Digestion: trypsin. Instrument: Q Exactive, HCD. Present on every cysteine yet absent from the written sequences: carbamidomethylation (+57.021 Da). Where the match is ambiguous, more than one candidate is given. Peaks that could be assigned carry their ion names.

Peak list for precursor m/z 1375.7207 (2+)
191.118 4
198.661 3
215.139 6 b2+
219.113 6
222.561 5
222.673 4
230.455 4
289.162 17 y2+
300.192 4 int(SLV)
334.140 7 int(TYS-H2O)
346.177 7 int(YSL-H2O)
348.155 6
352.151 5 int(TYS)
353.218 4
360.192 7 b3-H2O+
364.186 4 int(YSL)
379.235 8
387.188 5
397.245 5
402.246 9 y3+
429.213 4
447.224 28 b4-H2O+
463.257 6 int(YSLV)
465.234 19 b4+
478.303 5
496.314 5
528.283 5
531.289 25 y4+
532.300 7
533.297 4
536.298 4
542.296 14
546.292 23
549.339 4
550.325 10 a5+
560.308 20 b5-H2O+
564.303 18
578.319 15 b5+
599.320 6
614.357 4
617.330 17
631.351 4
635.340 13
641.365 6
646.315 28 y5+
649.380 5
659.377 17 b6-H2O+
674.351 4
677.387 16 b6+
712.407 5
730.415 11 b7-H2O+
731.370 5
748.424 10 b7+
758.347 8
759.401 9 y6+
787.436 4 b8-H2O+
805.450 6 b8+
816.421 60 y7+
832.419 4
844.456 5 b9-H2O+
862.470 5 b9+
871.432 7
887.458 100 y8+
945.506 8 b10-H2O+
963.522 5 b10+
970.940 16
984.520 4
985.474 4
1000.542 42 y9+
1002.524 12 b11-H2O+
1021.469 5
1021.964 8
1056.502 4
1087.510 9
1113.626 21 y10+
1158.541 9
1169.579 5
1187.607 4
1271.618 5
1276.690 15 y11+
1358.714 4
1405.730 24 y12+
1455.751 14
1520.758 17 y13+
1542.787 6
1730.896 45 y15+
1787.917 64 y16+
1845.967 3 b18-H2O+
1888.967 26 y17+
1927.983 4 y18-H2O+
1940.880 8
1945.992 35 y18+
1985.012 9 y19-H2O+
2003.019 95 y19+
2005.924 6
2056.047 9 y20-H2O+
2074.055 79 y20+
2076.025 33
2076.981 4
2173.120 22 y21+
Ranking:
  ITYSLVAGGTGPLDEYLIAGLDEINR: 0.99
Formula: C123H196N30O41 | Theoretical neutral mass: 2749.4174 Da | Share of listed intensity explained: 73% | Bond coverage: 21 of 25 | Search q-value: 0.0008 | Measured neutral mass: 2749.427 Da | Stretches of unproven order: I1-T2, Y3-S4, P12-L13, N25-R26